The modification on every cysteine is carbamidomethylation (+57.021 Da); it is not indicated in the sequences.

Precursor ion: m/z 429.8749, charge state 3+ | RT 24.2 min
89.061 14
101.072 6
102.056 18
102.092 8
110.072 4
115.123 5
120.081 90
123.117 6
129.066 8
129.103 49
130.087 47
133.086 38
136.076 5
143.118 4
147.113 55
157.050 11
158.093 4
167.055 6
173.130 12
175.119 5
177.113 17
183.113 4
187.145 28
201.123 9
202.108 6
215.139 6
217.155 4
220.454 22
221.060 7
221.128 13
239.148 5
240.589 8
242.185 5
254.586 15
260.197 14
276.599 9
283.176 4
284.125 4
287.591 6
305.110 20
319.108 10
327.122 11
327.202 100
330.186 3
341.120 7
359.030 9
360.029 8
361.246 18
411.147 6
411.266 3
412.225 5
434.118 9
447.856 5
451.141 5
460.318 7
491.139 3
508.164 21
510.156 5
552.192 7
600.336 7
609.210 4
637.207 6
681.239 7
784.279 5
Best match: TNAENEFVTIK with a sodium ion in place of a proton (+21.982 Da); the site is not settled
Est. probability: 90%
Other candidates: none found
Protein match: Keratin, type II cytoskeletal 1 (KRT1, P04264)
Residues: 278-288
Taxon: Homo sapiens
Fragment matches:
102.056	imm E
120.081	imm F
129.103	y1-H2O+
130.087	y1-NH3+
147.113	y1+
242.185	y2-H2O+
260.197	y2+
361.246	y3+
460.318	y4+
552.192	b5+
681.239	b6+

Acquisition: The sample was sourced from Plasmodium falciparum 3D7. Digestion: trypsin. Instrument used: Q Exactive HF. Fragmentation used: HCD.